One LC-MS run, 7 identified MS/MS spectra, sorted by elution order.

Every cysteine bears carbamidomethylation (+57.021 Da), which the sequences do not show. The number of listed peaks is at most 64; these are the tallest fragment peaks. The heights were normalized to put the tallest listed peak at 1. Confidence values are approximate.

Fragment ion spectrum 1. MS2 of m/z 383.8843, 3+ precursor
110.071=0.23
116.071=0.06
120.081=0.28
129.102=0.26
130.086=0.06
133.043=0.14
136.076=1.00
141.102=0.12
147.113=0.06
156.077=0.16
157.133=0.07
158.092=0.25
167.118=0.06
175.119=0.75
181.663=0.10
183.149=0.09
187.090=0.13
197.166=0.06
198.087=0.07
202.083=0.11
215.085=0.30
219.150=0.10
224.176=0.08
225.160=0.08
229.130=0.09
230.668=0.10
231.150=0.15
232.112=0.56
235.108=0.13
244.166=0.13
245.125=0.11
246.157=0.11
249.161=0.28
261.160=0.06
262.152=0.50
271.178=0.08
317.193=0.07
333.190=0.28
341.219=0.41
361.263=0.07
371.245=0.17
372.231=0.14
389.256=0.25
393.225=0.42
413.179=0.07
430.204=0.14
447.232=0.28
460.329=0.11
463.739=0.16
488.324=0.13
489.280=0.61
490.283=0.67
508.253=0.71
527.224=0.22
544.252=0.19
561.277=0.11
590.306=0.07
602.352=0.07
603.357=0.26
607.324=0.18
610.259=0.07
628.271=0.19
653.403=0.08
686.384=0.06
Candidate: KLFVTNNASR 0.99
Neutral mass: 1148.631 Da
Assigned peaks: {"F immonium": 120.08, "y1-NH3": 158.09, "y1": 175.12, "b2-H2O": 224.18, "b2-NH3": 225.16, "y2-NH3": 245.13, "y2": 262.15, "y3": 333.19, "a3": 361.26, "b3-H2O": 371.25, "b3-NH3": 372.23, "b3": 389.26, "y4-NH3": 430.20, "y4": 447.23, "a4": 460.33, "b4": 488.32, "y5-NH3": 544.25, "y5": 561.28, "b6-NH3": 686.38}

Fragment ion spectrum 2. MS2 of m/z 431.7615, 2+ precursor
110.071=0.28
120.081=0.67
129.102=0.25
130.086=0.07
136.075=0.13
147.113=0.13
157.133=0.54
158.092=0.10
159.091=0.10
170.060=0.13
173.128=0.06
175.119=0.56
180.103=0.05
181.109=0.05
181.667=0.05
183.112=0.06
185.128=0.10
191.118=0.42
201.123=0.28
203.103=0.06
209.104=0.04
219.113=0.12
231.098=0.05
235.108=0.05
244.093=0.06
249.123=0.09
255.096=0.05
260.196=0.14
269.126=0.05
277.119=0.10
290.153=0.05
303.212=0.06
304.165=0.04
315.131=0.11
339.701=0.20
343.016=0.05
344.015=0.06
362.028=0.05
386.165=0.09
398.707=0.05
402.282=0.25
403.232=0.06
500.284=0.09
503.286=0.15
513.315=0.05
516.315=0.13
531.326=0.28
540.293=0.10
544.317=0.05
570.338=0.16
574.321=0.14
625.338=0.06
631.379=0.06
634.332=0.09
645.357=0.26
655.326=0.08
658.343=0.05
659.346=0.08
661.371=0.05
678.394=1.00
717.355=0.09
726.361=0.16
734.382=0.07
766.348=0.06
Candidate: AIFEVKR 0.99
Neutral mass: 861.508 Da
Assigned peaks: {"F immonium": 120.08, "a2": 157.13, "y1-NH3": 158.09, "y1": 175.12, "b2": 185.13, "int. FE-CO": 249.12, "int. FE": 277.12, "y2": 303.21, "y5²⁺": 339.70, "y3": 402.28, "y4-H2O": 513.32, "y4": 531.33, "y5-NH3": 661.37, "y5": 678.39}
Likely also present: AFAAGADIK, 2+, precursor 432.24. Ions: y1 147.11, b2 219.11, y2 260.20, y5 503.29, y6 574.32, y7 645.36, b8 717.36

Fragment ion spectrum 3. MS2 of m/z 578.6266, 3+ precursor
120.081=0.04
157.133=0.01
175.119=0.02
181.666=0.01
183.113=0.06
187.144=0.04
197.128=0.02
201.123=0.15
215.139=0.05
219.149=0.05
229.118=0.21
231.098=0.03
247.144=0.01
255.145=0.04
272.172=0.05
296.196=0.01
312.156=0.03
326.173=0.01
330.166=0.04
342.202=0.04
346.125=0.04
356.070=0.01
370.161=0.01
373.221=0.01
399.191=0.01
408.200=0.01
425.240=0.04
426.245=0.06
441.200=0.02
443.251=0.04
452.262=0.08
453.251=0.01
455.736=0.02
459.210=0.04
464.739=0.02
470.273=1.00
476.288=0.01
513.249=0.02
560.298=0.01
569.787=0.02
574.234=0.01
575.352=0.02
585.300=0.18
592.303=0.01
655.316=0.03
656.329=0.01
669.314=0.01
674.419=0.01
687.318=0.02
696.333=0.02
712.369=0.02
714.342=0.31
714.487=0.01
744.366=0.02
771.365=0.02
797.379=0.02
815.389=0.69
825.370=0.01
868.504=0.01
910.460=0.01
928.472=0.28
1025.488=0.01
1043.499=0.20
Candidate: FVTGEQGM[Oxidation]GHVVLSTR 0.90
Neutral mass: 1732.858 Da
Assigned peaks: {"F immonium": 120.08, "y1": 175.12, "a2": 219.15, "b2": 247.14, "y8-NH3²⁺": 426.25, "y4": 476.29, "y5": 575.35, "y11-NH3²⁺": 592.30, "y12-H2O²⁺": 656.33, "y6": 674.42, "y14-CH4SO²⁺": 712.37, "y14²⁺": 744.37, "y8": 868.50}
Likely also present: LDITEDPTPR, 2+, precursor 578.80. Ions: b2 229.12, y2 272.17, b3 342.20, y3 373.22, b4 443.25, y4 470.27, y5 585.30, b6 687.32, y6 714.34, y7 815.39, y8 928.47, y9 1043.50

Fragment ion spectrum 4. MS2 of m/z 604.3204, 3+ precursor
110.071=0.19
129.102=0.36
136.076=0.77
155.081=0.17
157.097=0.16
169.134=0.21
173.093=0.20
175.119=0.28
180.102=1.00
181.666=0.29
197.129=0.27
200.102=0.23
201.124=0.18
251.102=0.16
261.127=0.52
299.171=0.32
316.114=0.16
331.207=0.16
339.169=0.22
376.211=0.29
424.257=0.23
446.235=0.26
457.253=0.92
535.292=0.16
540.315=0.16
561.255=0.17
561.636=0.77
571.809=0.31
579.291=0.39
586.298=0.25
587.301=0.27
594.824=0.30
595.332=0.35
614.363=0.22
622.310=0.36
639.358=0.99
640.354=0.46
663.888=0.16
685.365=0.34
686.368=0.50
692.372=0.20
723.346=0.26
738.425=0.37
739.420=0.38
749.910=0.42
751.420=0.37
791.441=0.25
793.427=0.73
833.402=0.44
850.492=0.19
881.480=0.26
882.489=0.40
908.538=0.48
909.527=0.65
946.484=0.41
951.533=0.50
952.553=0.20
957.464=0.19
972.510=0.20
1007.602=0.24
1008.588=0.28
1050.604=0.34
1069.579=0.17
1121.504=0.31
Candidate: GAPSGDLYVTVHVRPDK 0.99
Neutral mass: 1809.939 Da
Assigned peaks: {"H immonium": 110.07, "y1-H2O": 129.10, "Y immonium": 136.08, "y3²⁺": 180.10, "y5-NH3²⁺": 299.17, "y6²⁺": 376.21, "y15³⁺": 561.64, "y5": 614.36, "y11²⁺": 663.89, "y13²⁺": 749.91, "y6": 751.42, "y14²⁺": 793.43, "y7": 850.49, "y8": 951.53, "y9": 1050.60}

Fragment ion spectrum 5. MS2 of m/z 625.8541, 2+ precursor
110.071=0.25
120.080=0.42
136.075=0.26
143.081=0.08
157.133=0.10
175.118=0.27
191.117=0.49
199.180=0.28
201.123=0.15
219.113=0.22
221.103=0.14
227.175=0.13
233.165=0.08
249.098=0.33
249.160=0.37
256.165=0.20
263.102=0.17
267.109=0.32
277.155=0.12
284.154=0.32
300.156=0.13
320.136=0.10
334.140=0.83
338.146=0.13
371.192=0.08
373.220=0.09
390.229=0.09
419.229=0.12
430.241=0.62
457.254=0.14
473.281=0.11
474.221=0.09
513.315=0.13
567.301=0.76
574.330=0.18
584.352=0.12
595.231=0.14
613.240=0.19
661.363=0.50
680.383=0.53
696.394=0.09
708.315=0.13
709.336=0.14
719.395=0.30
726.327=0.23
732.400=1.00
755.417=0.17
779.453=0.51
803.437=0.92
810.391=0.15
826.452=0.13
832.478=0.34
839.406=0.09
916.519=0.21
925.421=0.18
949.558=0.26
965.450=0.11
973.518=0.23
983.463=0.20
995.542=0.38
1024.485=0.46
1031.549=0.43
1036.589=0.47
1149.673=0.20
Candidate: AAIYLDSSAIVK 0.90
Neutral mass: 1249.694 Da
Assigned peaks: {"Y immonium": 136.08, "b2": 143.08, "b3": 256.17, "b4": 419.23, "y7": 719.40, "y8": 832.48, "y9": 995.54}
Likely also present: EHAM[Oxidation]GAILSGIVLHGPTR, 3+, precursor 625.67. Ions: y1 175.12, b2 267.11, b3 338.15, y3 373.22, y4 430.24, y5 567.30, b6 613.24, y6 680.38, b7 726.33, y7 779.45, b8 839.41, y9 949.56, b10 983.46, y10 1036.59, y11 1149.67

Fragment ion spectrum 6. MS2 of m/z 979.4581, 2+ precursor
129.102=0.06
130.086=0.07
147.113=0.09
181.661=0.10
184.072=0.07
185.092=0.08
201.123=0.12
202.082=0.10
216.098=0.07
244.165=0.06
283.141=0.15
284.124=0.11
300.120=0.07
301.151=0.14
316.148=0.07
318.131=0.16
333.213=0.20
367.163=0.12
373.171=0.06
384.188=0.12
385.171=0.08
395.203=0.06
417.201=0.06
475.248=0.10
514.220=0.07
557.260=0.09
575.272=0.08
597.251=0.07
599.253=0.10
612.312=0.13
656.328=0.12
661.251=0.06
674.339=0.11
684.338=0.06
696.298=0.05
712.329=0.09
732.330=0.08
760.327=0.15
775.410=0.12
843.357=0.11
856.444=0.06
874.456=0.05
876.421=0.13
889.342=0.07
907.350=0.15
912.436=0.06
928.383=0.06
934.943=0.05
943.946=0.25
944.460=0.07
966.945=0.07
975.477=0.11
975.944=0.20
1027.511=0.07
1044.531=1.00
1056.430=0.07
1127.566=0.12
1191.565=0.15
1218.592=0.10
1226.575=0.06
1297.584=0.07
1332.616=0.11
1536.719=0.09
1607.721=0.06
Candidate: NTVQFAAAVQAAM[Oxidation]EDGYR 0.90
Neutral mass: 1956.902 Da
Assigned peaks: {"b2": 216.10, "y3": 395.20, "y8": 928.38, "y9": 1056.43, "y12": 1297.58}
Likely also present: TTDVTGVVTLPEGTEM[Oxidation]VM[Oxidation]PGDNTNISVK, 3+, precursor 979.81. Ions: y1 147.11, b3 318.13, y3 333.21, b4 417.20, b6 575.27, b7 674.34, b9 874.46, y10 1044.53, y11 1191.57

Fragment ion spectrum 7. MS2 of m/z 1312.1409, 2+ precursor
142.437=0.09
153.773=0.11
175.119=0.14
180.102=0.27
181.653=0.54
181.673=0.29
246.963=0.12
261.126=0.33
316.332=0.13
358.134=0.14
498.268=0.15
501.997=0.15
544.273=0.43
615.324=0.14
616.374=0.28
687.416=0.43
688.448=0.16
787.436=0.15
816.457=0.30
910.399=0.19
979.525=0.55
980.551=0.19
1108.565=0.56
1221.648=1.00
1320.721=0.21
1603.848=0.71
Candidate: LM[Oxidation]SESVDGGQPWVLEYEAGTAVIR 0.90
Neutral mass: 2622.267 Da
Assigned peaks: {"y1": 175.12, "b2": 261.13, "int. DGGQ": 358.13, "y6": 616.37, "y7": 687.42, "y8": 816.46, "y9": 979.53, "y10": 1108.57, "y11": 1221.65, "y12": 1320.72, "y14": 1603.85}

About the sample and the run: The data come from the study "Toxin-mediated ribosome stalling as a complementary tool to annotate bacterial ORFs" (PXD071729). This one is from Mycobacterium tuberculosis H37Rv. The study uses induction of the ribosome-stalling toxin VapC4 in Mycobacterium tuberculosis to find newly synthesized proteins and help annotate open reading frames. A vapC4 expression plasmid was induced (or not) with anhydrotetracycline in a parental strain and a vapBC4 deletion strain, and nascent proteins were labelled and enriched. The digest was prepared with trypsin. Analysis was carried out on Orbitrap Eclipse.